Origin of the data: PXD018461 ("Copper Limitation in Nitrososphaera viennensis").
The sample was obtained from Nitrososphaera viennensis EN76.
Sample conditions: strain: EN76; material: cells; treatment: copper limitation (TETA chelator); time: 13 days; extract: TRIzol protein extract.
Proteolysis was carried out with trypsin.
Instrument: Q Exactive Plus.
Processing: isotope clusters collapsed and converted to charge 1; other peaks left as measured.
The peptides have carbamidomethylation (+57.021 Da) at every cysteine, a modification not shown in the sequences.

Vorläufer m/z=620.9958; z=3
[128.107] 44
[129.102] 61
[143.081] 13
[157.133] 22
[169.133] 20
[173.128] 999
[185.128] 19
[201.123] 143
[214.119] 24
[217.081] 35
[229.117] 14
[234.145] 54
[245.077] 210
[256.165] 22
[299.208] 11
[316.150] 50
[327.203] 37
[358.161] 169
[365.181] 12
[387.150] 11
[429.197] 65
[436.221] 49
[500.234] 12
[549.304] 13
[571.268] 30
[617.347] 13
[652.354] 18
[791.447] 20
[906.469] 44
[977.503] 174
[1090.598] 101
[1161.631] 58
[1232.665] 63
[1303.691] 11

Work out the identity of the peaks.
129.102 y(1)-H2O | 143.081 AA internal | 157.133 LA-CO internal | 173.128 a(2) | 185.128 LA internal | 201.123 b(2) | 214.119 AAA internal | 217.081 DE-CO internal | 229.117 ID internal | 234.145 y(2) | 245.077 DE internal | 256.165 LAA internal | 316.150 b(3) | 327.203 LAAA internal | 358.161 IDE internal | 365.181 y(3) | 429.197 DELA internal | 436.221 y(4) | 549.304 y(5) | 652.354 y(13)²⁺ | 791.447 y(7) | 906.469 y(8) | 977.503 y(9) | 1090.598 y(10) | 1161.631 y(11) | 1232.665 y(12) | 1303.691 y(13)

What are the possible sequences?
SIDELAAAIADNKIAMSK (99%)

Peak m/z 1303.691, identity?
m/z 1303.691 corresponds to y(13), i.e. the last 13 residues (AAAIADNKIAMSK), charge 1+.